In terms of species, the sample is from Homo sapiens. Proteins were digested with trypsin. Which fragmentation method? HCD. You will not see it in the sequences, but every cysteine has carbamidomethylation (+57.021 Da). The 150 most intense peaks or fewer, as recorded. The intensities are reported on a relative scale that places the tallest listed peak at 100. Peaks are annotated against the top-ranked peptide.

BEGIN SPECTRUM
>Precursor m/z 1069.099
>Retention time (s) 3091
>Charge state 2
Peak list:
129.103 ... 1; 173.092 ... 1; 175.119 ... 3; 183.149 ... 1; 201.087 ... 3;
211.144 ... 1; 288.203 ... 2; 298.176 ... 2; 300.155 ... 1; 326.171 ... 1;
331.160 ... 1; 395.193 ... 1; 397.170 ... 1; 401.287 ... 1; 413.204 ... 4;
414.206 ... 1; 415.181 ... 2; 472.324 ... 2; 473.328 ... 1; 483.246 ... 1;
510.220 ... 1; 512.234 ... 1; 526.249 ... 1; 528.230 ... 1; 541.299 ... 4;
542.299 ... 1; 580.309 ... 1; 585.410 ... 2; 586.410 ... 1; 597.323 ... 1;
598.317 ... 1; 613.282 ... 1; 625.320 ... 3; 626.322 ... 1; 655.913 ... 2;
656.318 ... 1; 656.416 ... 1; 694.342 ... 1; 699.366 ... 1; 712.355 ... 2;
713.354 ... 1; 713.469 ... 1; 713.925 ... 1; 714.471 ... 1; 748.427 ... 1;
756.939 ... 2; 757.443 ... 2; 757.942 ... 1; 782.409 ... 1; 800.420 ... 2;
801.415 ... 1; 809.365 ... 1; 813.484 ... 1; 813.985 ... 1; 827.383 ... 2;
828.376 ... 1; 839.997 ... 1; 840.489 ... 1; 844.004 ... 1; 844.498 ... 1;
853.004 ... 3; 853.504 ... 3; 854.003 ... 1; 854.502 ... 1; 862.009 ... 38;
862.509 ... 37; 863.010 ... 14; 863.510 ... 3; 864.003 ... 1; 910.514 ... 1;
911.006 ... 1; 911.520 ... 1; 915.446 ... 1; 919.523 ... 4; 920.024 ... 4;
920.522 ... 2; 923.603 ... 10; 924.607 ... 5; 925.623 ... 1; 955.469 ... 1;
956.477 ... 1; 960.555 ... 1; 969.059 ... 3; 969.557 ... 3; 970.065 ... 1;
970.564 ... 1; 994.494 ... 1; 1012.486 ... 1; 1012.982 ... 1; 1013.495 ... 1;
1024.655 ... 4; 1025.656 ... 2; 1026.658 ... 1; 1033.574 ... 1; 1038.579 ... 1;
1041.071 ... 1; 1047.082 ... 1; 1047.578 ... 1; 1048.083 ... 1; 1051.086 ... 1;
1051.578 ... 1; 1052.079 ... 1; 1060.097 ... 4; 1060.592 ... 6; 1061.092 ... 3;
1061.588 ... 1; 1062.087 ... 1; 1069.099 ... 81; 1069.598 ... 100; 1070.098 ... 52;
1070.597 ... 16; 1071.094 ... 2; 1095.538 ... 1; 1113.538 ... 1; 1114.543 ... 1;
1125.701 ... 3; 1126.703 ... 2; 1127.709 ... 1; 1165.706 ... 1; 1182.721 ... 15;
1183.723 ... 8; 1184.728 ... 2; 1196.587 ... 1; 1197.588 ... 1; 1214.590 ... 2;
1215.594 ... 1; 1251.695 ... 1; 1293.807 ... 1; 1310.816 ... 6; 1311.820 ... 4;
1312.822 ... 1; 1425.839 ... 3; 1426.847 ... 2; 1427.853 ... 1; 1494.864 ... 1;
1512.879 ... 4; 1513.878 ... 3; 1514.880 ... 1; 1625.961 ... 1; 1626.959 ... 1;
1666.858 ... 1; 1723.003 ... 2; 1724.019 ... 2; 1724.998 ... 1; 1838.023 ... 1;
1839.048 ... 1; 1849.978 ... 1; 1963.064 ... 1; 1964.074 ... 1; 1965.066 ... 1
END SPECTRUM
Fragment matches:
175.119: y1
288.203: y2
401.287: y3
472.324: y4
585.410: y5
713.469: y6
923.603: y8
1024.655: y9
1125.701: y10
1182.721: y11
1310.816: y12
655.913: y12^2+
1425.839: y13
1512.879: y14
756.939: y14^2+
1625.961: y15
813.484: y15^2+
1723.003: y16
862.009: y16^2+
1838.023: y17
919.523: y17^2+
969.059: y18^2+
1033.574: y19^2+
201.087: b2
300.155: b3
415.181: b4
512.234: b5
625.320: b6
712.355: b7
827.383: b8
955.469: b9
1012.486: b10
1113.538: b11
1214.590: b12
656.318: b13^2+
1849.978: b18
1963.064: b19
1165.706: y11-NH3
1494.864: y14-H2O
748.427: y14-NH3^2+
853.004: y16-H2O^2+
910.514: y17-H2O^2+
960.555: y18-NH3^2+
397.170: b4-H2O
694.342: b7-H2O
809.365: b8-H2O
994.494: b10-H2O
1095.538: b11-H2O
1196.587: b12-H2O
173.092: a2
597.323: a6
1060.097: precursor-H2O^2+
1069.099: precursor^2+
183.149: int(PL-CO)
211.144: int(PL)
298.176: int(PLS)
326.171: int(DPL)
331.160: int(SDK)
413.204: int(DPLS)
541.299: int(PLSDK)
598.317: int(PLSDKG)
414.206: int(DPLS) iso1
473.328: y4 iso1
542.299: int(PLSDK) iso1
586.410: y5 iso1
626.322: b6 iso1
656.416: y12^2+ iso1
713.354: b7 iso1
714.471: y6 iso1
757.443: y14^2+ iso1
757.942: y14^2+ iso2
813.985: y15^2+ iso1
853.504: y16-H2O^2+ iso1
854.003: y16-H2O^2+ iso2
854.502: y16-H2O^2+ iso3
862.509: y16^2+ iso1
863.010: y16^2+ iso2
863.510: y16^2+ iso3
920.024: y17^2+ iso1
920.522: y17^2+ iso2
924.607: y8 iso1
956.477: b9 iso1
969.557: y18^2+ iso1
970.065: y18^2+ iso2
970.564: y18^2+ iso3
1013.495: b10 iso1
1025.656: y9 iso1
1026.658: y9 iso2
1060.592: precursor-H2O^2+ iso1
1061.092: precursor-H2O^2+ iso2
1061.588: precursor-H2O^2+ iso3
1069.598: precursor^2+ iso1
1070.098: precursor^2+ iso2
1070.597: precursor^2+ iso3
1114.543: b11 iso1
1126.703: y10 iso1
1127.709: y10 iso2
1183.723: y11 iso1
1184.728: y11 iso2
1197.588: b12-H2O iso1
1215.594: b12 iso1
1311.820: y12 iso1
1312.822: y12 iso2
1426.847: y13 iso1
1427.853: y13 iso2
1513.878: y14 iso1
1514.880: y14 iso2
1626.959: y15 iso1
1724.019: y16 iso1
1964.074: b19 iso1
1965.066: b19 iso2
Sequence: AEVDPLSDKGTTPLQLAIIR - secure, 99%
Modified residues: none | Theoretical neutral mass: 2136.1790 Da | Bonds covered: 19 of 19 | Precursor neutral mass: 2136.183 Da